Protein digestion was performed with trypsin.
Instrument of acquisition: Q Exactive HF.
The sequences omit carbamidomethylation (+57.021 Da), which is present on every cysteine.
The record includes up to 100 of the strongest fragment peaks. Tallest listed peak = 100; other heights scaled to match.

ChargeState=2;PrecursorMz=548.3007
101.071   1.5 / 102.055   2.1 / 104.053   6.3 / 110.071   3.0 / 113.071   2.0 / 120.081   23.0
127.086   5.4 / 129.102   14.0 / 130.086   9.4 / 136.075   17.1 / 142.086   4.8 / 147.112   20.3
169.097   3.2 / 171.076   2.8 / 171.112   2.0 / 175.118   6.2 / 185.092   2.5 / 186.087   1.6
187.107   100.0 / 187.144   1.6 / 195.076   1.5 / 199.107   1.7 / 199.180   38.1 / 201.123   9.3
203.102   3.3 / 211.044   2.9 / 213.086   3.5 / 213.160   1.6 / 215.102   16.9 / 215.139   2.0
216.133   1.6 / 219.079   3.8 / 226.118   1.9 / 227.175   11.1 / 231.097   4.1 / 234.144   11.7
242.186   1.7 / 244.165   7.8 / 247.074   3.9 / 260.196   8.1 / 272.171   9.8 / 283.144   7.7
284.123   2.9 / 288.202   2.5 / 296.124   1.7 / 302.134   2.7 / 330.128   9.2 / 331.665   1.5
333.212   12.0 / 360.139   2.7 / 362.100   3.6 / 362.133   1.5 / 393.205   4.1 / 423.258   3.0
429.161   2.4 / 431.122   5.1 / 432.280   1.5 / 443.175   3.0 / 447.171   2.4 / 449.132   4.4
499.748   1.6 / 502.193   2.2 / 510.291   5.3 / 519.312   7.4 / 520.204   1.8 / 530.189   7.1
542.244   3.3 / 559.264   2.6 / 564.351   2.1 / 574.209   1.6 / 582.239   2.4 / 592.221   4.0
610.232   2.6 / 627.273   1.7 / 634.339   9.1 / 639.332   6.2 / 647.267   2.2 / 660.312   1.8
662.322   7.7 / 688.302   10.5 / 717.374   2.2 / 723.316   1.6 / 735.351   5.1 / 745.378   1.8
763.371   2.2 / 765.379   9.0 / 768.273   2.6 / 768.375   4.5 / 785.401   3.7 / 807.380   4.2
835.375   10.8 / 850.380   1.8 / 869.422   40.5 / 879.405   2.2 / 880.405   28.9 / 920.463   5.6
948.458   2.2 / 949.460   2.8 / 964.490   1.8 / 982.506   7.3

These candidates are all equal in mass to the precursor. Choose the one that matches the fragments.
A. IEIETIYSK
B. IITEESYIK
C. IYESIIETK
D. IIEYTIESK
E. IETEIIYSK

Best fit: B
b and y ions matched in the spectrum: 4 for A, 9 for B, 2 for C, 5 for D and 4 for E.

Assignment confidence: confident
Explained peaks: 102.055 -> imm(E); 129.102 -> y1-18; 130.086 -> y1-17; 136.075 -> imm(Y); 147.112 -> y1; 199.180 -> a2; 227.175 -> b2; 242.186 -> y2-18; 260.196 -> y2; 360.139 -> int(TEE); 423.258 -> y3; 447.171 -> int(TEES); 510.291 -> y4; 639.332 -> y5; 768.375 -> y6; 869.422 -> y7; 964.490 -> y8-18; 982.506 -> y8
Looks chimeric with: DVDMDSVVSK (2+), giving 215.102 -> b2; 234.144 -> y2; 330.128 -> b3; 333.212 -> y3; 432.280 -> y4; 519.312 -> y5; 634.339 -> y6; 765.379 -> y7; 880.405 -> y8